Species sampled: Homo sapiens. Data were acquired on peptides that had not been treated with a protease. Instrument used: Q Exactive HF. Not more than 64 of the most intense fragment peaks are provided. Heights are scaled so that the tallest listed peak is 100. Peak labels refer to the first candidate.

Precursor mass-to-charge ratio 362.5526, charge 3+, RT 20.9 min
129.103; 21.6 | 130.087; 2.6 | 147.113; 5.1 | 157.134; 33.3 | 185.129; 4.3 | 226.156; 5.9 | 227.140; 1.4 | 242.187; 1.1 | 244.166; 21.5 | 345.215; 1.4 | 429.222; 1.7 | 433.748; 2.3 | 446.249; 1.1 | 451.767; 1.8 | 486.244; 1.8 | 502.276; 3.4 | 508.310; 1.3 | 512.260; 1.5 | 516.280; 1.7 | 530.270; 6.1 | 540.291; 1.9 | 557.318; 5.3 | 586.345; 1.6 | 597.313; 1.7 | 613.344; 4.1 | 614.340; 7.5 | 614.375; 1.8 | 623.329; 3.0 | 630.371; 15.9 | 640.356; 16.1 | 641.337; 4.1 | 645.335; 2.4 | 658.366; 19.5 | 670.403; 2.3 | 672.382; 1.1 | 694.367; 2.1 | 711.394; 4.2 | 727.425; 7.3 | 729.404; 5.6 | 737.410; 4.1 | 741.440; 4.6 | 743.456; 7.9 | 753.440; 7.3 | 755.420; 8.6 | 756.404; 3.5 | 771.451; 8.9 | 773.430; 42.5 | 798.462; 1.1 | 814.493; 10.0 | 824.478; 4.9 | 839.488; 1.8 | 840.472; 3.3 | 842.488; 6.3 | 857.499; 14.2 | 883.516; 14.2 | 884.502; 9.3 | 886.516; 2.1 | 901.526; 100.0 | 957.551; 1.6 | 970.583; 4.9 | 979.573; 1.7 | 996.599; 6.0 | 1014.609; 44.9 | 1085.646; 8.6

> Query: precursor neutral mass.
Evaluating 3 × (m/z − 1.00728) gives 1084.636 Da.

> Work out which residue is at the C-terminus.
Lysine [K].

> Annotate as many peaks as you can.
y1 +K (147.113) | y2 +P (244.166) | y3 +T (345.215) | y5 +GN (516.280) | y6 +R (672.382) | y7 +T (773.430) | y8 +K (901.526) | y9 +L (1014.609) | b2 +AL (185.129) | b7 (741.440) | b8 +T (842.488) | y1-H2O (129.103) | y1-NH3 (130.087) | y2-H2O (226.156) | y2-NH3 (227.140) | y7-H2O (755.420) | y7-NH3 (756.404) | y8-H2O (883.516) | y8-NH3 (884.502) | y9-H2O (996.599) | b8-H2O (824.478) | a2 (157.134) | a8 (814.493) | p (1085.646) | int. LK (242.187) | int. TRGN (429.222)

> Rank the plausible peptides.
ALKTRGNTPK
Probability correct: 99%